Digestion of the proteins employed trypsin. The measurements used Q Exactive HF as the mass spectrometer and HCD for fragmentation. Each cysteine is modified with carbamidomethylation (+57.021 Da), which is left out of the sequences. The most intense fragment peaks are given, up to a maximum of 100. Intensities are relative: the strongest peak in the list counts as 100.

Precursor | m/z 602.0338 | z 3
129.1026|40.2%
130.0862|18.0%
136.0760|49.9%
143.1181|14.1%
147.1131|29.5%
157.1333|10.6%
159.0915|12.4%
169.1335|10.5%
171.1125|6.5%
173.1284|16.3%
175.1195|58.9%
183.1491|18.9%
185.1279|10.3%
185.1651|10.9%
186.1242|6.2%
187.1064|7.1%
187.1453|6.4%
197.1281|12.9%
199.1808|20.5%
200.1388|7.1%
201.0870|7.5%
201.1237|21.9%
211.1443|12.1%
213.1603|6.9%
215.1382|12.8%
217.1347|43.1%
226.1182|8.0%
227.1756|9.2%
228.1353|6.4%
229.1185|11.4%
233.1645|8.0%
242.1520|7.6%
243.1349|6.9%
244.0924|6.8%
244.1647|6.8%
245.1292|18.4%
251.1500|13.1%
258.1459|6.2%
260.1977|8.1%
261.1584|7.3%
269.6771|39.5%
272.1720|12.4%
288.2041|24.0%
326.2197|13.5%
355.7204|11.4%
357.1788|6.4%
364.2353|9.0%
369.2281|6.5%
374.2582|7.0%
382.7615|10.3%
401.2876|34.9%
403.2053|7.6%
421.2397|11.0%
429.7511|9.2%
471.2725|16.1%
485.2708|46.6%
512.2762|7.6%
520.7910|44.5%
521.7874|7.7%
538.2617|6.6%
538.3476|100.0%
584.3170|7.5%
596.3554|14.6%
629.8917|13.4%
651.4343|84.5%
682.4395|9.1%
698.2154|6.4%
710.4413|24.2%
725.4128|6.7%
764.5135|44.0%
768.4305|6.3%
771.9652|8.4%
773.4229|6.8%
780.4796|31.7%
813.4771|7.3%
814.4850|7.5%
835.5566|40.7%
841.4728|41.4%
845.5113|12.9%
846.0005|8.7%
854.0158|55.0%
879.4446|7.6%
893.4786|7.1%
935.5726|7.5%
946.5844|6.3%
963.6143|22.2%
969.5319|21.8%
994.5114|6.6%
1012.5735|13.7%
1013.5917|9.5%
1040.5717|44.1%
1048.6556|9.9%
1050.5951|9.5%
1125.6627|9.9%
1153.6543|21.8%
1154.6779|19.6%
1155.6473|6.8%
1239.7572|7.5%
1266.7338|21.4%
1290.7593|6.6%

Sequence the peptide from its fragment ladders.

The 3+ precursor at m/z 602.0338 corresponds to a neutral mass of 1803.080 Da.

In the y series, reading runs from the C-terminus and begins at water plus a proton (19.018):
y1 175.1195: +156.1017 = R
y2 288.2041: +113.0846 = L/I
y3 401.2876: +113.0835 = L/I
y4 538.3476: +137.0600 = H
y5 651.4343: +113.0867 = L/I
y6 764.5135: +113.0792 = L/I
y7 835.5566: +71.0431 = A
y8 963.6143: +128.0577 = Q
y ion 1290.7593: +327.1450 = unidentified residues
From: last y ion; to: whole peptide (MH+); difference: 513.33 = unidentified residues

Stepping through the b ions from the N-terminus, beginning from a proton (1.007):
b2 245.1292: +244.1219 = a gap, perhaps F + P, or L/I + M
b ion 710.4413: +465.3121 = unidentified residues
b ion 841.4728: +131.0315 = M
b ion 969.5319: +128.0591 = Q
b ion 1040.5717: +71.0398 = A
b ion 1153.6543: +113.0826 = L/I
b ion 1266.7338: +113.0795 = L/I

Joining the ladders at b 245.1292 and y 1290.7593: 269.21 = unidentified residues
Joining the ladders at b 710.4413 and y 1290.7593: 196.11 = a gap, perhaps P + V

Combined: [244.1219 Da][269.21 Da][196.11 Da]MQALLHLLR. These steps give only the mass of each gap. I and L are not distinguished.

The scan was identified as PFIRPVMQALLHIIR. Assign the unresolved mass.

- PF: calculated 244.121, observed 244.1219
- IR: calculated 269.185, observed 269.21
- PV: calculated 196.121, observed 196.11
Calculated mass 1803.071 Da; observed 1803.080 Da.

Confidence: confident
Assigned peaks: 538.3476 y4 | 651.4343 y5 | 175.1195 y1 | 854.0158 y14++ | 485.2708 b8++ | 520.7910 b9++ | 1040.5717 b9 | 764.5135 y6 | 217.1347 a2 | 841.4728 b7 | 835.5566 y7 | 269.6771 y4++ | 401.2876 y3 | 780.4796 y13++ | 710.4413 b6 | 288.2041 y2 | 963.6143 y8 | 969.5319 b8 | 1153.6543 b10 | 1266.7338 b11 | 199.1808 int(LL-CO) | 245.1292 b2 | 596.3554 parent-NH3+++ | 1012.5735 a9 | 326.2197 y5++ | 251.1500 int(LH) | 845.5113 y14-NH3++ | 197.1281 int(PV) | 355.7204 b6++ | 421.2397 b7++ | 157.1333 int(AL-CO) | 169.1335 int(PV-CO) | 185.1279 int(AL) | 382.7615 y6++ | 1125.6627 a10 | 227.1756 int(LL) | 682.4395 a6 | 364.2353 int(LLH) | 771.9652 y13-NH3++ | 233.1645 int(FI-CO) | 512.2762 b9-NH3++ | 814.4850 a7 iso1 | 813.4771 a7 | 261.1584 int(FI) | 1290.7593 y11 | 946.5844 y8-NH3